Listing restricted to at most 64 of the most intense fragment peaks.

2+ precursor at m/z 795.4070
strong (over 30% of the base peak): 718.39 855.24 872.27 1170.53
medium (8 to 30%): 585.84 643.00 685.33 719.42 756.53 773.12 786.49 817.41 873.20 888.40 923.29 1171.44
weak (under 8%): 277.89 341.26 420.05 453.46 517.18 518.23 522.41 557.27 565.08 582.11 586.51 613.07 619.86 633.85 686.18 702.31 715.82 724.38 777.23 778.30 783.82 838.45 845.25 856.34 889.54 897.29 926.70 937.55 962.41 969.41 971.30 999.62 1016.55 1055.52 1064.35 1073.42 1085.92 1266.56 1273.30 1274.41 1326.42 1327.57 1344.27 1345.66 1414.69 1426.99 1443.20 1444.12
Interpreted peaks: y6 (718.39), y7 +V (817.41), y8 +A (888.40), y9 +Q (1016.55), y10 +G (1073.42), y11 +P (1170.53), y11++ (585.84), y12++ +N (643.00), y13++ +Y (724.38), b4 (420.05), b7 +PGQ (702.31), b8 +A (773.12), b9 +V (872.27), b10 +P (969.41), b6-NH3 (557.27), b7-NH3 (685.33), b9-NH3 (855.24), b13-NH3 (1327.57), a3 (277.89), precursor-H2O++ (786.49), b7-NH3 iso1 (686.18), y6 iso1 (719.42), b9-NH3 iso1 (856.34), b9 iso1 (873.20), y8 iso1 (889.54), y11 iso1 (1171.44)
First choice: AAYNPGQAVPW[Trp->Kynurenin]NAVK [85%]
Monoisotopic mass: 1588.7998 Da
Error: -0.2 ppm
Explained intensity: 78%
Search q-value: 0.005
Species: Homo sapiens
Neutral mass: 1588.799 Da

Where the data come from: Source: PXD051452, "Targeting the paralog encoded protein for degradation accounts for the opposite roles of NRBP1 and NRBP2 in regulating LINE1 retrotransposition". Organism of origin: Homo sapiens. Experimental condition: strain: MCF-7; material: cells; extract: immunoprecipitate, in-gel trypsin digest. Proteolysis: trypsin. Fragment masses are of low resolution, good to about 0.5 m/z.